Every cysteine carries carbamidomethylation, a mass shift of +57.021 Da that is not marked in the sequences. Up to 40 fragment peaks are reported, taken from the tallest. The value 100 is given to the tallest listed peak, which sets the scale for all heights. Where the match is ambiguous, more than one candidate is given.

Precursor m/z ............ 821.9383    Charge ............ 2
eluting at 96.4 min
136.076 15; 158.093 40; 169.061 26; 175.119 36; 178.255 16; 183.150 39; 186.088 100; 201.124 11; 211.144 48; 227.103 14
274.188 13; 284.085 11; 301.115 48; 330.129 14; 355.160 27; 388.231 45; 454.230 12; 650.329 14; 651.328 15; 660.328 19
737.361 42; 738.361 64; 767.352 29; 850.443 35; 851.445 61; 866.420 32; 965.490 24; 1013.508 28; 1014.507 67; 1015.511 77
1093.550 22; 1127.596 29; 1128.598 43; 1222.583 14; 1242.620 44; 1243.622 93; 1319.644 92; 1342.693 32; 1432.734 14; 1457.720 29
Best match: LPLPEQVVFQMGER (confidence 99%)
Theoretical neutral mass: 1641.8549 Da
Error: +4.4 ppm
Intensity explained: 31%
Bond coverage: 8 of 13
Precursor neutral mass: 1641.862 Da
Peak assignments: 175.119 -> y1; 767.352 -> y6; 866.420 -> y7; 965.490 -> y8; 1093.550 -> y9; 1222.583 -> y10; 1319.644 -> y11; 660.328 -> y11++; 1432.734 -> y12; 211.144 -> b2; 158.093 -> y1-NH3; 183.150 -> a2; 355.160 -> int(PEQ); 454.230 -> int(PEQV)
Probable co-eluting peptide: NADVDLYISFDNVR (2+, m/z 820.90): 186.088 -> b2; 274.188 -> y2; 301.115 -> b3; 388.231 -> y3; 650.329 -> y5; 737.361 -> y6; 850.443 -> y7; 1013.508 -> y8

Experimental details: Derived from Moorella thermoacetica ATCC 39073. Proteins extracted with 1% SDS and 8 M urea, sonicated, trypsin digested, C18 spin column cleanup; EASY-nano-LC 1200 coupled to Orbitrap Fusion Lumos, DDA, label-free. The sample: strain: ATCC 39073. Enzyme used for proteolysis: trypsin. Instrument: Orbitrap Fusion Lumos (fragmentation by HCD).